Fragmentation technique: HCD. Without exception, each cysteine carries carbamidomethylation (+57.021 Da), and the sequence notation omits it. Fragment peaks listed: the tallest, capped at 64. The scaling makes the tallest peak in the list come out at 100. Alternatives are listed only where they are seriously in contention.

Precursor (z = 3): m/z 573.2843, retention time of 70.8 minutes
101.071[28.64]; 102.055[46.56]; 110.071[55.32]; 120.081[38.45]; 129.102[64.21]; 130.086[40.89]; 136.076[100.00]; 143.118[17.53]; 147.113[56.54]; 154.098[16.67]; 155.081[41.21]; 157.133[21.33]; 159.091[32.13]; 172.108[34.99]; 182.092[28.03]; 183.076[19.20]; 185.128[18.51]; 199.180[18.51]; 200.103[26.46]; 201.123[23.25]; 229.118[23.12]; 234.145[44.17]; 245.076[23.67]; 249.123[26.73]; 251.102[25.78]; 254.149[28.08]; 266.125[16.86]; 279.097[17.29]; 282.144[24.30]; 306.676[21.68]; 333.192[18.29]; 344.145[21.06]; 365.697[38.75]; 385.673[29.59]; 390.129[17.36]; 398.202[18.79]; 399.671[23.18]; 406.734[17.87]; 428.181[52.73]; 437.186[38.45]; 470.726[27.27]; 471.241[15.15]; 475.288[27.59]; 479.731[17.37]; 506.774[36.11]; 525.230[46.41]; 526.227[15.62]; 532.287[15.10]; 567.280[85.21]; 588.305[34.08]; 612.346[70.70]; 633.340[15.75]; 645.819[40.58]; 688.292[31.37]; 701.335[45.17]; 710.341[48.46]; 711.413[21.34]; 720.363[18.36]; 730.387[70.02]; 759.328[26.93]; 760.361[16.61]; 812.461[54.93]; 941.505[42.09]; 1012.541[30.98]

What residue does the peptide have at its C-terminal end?
K, that is, lysine.

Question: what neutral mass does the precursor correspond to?
1716.831 Da; that is (m/z − 1.00728) times 3.

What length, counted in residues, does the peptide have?
Residues: 15.

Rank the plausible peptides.
QAVEDYAETVHQLSK
How sure: 99%
Competing matches: none

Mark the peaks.
imm(Y) at 136.076, parent-H2O+++ at 567.280, y5 at 612.346, y1-H2O at 129.102, y1 at 147.113, imm(H) at 110.071, y7 at 812.461, y12++ at 710.341, imm(E) at 102.055, b5-H2O at 525.230, y12-H2O++ at 701.335, y2 at 234.145, y8 at 941.505, y1-NH3 at 130.086, y11++ at 645.819, y9++ at 506.774, a2 at 172.108, y10++ at 588.305, b6-H2O at 688.292, y9 at 1012.541, a1 at 101.071, b2-H2O at 182.092, y4 at 475.288, b7-H2O at 759.328, b2 at 200.103, internal DY-CO at 251.102, b3-NH3 at 282.144, internal ED at 245.076, internal TV at 201.123, internal VE at 229.118, y5++ at 306.676, y6 at 711.413, internal VED at 344.145, b2-NH3 at 183.076, y7++ at 406.734, internal DY at 279.097, internal HQ at 266.125

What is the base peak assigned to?
The annotation at m/z 136.076 is imm(Y), which stands for the immonium ion of tyrosine.